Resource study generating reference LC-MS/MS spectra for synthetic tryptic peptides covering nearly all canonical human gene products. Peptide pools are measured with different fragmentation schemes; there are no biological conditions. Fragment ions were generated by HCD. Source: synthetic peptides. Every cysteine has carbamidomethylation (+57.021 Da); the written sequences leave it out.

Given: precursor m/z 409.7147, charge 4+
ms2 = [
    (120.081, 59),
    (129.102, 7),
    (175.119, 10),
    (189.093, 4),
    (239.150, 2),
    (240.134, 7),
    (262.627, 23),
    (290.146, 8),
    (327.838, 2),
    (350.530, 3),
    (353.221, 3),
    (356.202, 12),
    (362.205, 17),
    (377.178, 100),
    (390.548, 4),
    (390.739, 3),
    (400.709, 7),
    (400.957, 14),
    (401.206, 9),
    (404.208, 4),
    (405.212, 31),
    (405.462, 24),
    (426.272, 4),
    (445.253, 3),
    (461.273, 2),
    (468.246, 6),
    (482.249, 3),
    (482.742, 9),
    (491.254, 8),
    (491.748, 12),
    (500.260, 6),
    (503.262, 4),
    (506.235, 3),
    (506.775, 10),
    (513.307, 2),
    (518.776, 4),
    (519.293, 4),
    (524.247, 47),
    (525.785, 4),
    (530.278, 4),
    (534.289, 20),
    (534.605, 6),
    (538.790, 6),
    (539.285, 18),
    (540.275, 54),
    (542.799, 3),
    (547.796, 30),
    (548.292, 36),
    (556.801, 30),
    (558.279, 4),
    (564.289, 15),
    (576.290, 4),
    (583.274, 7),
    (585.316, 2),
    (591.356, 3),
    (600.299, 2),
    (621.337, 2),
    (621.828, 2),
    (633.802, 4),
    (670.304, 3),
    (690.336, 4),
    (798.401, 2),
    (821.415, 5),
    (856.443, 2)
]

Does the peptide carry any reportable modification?
None to report.

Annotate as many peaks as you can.
* 175.119 = y1
* 290.146 = y2
* 377.178 = y3
* 189.093 = y3^2
* 524.247 = y4
* 262.627 = y4^2
* 821.415 = y7
* 518.776 = y9^2
* 576.290 = y10^2
* 633.802 = y11^2
* 503.262 = y13^3
* 600.299 = b5
* 500.260 = b9^2
* 556.801 = b10^2
* 506.235 = y4-18
* 239.150 = b2-18
* 240.134 = b2-17
* 120.081 = b2-18^2
* 353.221 = b3-17
* 468.246 = b4-17
* 583.274 = b5-17
* 670.304 = b6-17
* 798.401 = b7-17
* 491.254 = b9-18^2
* 491.748 = b9-17^2
* 547.796 = b10-18^2
* 548.292 = b10-17^2
* 621.337 = b11-18^2
* 621.828 = b11-17^2
* 405.212 = parent-18^4
* 405.462 = parent-17^4
* 426.272 = int(KPSL)

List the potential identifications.
1. QKLDDSKPSLFSDR, confident

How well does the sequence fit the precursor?
The calculated m/z equals 409.7139; accordingly, the error equals +2.0 ppm.

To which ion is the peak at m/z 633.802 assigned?
Ion: y11^2. m/z: 633.802. Corresponds to the last 11 residues (DDSKPSLFSDR), charge 2+.

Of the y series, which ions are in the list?
y1, y2, y3, y4, y7, y9, y10, y11 and y13.